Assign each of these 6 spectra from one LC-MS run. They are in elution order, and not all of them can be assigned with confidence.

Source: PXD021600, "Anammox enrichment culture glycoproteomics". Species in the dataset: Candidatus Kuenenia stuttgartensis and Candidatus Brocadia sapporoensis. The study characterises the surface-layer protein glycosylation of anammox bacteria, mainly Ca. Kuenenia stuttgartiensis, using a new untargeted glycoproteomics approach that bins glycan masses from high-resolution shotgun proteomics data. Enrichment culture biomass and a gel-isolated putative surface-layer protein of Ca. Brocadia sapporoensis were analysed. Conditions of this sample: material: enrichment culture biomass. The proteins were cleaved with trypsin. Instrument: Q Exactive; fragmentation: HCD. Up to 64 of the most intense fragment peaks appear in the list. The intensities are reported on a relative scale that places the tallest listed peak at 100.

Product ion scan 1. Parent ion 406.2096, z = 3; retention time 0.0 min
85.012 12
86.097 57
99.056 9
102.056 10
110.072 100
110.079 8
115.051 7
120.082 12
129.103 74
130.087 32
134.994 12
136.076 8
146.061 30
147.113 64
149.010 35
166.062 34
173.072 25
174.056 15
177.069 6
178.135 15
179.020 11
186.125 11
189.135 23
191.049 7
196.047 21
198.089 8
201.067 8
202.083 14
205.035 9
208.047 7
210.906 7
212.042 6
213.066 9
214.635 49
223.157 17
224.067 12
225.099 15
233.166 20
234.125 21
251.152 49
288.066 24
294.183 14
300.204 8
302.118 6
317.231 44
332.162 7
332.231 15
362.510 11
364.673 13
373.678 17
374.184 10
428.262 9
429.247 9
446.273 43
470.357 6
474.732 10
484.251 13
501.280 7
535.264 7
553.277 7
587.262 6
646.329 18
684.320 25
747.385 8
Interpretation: no confident match

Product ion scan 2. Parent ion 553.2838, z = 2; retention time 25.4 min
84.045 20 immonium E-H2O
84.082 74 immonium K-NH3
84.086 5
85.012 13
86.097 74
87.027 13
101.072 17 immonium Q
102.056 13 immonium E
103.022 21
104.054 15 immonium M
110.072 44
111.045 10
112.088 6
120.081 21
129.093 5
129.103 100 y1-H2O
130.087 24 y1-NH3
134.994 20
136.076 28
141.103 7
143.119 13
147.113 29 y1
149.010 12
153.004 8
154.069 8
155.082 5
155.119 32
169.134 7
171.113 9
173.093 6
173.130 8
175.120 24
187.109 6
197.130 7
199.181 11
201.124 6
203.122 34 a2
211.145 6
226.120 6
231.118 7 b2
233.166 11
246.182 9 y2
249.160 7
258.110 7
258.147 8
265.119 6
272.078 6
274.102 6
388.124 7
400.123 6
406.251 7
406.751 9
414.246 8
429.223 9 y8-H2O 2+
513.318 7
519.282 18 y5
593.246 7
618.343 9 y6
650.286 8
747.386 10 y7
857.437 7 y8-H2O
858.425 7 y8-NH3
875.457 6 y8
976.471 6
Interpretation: VMQEVGSEVK (95%)
Matched intensity: 42%
Bonds covered: 6 of 9

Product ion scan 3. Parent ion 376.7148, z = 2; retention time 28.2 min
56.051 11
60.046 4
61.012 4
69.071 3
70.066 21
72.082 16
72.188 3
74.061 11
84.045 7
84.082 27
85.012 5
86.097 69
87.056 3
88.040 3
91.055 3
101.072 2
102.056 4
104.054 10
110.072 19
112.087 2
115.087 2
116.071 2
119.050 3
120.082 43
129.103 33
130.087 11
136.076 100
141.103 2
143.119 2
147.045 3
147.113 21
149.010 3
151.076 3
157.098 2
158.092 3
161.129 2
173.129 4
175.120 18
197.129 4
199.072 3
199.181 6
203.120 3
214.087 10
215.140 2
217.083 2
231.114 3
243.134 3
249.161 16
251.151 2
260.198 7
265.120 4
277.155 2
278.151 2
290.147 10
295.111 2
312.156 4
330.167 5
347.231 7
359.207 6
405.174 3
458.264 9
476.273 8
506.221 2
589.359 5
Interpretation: not identified

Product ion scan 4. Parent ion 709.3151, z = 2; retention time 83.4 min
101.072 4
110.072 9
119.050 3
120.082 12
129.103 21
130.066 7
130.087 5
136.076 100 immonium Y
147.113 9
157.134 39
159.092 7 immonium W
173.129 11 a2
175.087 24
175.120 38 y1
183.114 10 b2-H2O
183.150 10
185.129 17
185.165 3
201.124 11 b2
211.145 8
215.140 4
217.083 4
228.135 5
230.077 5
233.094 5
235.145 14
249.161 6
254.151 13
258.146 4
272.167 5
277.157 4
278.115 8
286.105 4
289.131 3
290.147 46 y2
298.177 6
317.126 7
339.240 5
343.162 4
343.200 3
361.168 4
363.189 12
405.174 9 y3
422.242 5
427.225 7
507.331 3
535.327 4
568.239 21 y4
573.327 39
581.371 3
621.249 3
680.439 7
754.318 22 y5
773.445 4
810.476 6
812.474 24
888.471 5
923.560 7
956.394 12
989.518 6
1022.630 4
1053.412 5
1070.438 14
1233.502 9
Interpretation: SLYNWWYDDR (90%)
Matched intensity: 37%
Bonds covered: 6 of 9
Source protein: Hydrazine synthase alpha subunit middle domain-containing protein (BIY37_13110, A0A1V6LWQ0)
Protein's organism: Candidatus Brocadia
Probable second peptide in the scan: LSAAPIKEIVITDSIPLSEK (3+, m/z 708.75): y1 at 147.113 | b4 at 343.200 | y3 at 363.189 | y5 at 573.327 | y7 at 773.445 | b8 at 810.476 | y8 at 888.471 | b9 at 923.560 | y9 at 989.518 | b10 at 1022.630

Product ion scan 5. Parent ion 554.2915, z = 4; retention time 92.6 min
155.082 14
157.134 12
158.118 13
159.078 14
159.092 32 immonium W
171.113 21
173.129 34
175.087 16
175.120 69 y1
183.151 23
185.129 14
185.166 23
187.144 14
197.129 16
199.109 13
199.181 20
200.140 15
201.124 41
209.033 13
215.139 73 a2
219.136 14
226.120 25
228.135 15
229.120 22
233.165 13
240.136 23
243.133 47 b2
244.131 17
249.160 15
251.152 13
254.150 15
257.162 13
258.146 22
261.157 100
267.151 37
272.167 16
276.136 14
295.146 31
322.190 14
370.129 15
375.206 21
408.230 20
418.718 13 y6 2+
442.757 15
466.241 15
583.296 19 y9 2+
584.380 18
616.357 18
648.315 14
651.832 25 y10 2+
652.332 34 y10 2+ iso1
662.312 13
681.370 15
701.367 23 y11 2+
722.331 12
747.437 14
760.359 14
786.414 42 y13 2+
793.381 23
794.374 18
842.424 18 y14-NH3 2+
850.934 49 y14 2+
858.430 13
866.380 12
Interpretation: LETGIEGLVHISEMSWTRR (90%)
Matched intensity: 31%
Bonds covered: 8 of 18

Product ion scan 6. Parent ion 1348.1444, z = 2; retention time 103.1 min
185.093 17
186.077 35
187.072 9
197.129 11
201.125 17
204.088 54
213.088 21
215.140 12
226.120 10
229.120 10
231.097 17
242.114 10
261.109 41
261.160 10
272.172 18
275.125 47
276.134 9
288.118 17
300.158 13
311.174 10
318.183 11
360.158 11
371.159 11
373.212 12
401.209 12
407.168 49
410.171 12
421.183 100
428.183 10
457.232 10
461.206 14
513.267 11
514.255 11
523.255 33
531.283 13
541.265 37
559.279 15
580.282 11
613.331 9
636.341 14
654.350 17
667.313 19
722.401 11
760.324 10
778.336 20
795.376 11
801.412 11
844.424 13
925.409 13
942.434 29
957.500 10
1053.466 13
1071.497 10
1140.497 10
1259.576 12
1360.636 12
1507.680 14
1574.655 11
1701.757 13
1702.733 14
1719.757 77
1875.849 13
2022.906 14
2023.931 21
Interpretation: unidentified